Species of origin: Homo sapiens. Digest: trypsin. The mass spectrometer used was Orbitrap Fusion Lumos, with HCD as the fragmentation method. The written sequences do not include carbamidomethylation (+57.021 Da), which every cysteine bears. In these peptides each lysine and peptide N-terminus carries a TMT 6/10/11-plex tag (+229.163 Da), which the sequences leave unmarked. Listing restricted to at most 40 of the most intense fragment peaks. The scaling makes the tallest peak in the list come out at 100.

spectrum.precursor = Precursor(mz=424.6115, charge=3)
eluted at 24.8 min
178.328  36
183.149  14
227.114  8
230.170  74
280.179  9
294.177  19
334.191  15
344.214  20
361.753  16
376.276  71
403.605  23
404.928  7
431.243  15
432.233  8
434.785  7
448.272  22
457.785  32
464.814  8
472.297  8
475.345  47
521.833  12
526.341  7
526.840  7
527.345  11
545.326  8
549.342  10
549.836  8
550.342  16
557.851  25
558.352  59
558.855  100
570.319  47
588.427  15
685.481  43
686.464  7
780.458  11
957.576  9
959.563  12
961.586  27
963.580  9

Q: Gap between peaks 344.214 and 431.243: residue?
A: The residue matching the gap of 87.029 is serine (S), residue mass 87.032.

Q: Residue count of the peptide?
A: 7 residues.

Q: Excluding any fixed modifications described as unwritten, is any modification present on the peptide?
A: Negative.

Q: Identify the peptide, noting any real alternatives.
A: NSRPLVK
Match probability: 0.99

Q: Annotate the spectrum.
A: 376.276 y1, 475.345 y2, 588.427 y3, 685.481 y4, 464.814 y6++, 344.214 b1, 431.243 b2, 294.177 b3++, 570.319 b3-NH3, 334.191 b4-NH3++, 780.458 b5-NH3, 230.170 intact tag

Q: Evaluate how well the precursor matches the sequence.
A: Theoretical m/z 424.6115; mass error 0.0 ppm.

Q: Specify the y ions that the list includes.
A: y1, y2, y3, y4 and y6.

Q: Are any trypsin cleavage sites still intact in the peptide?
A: Missed sites: 0.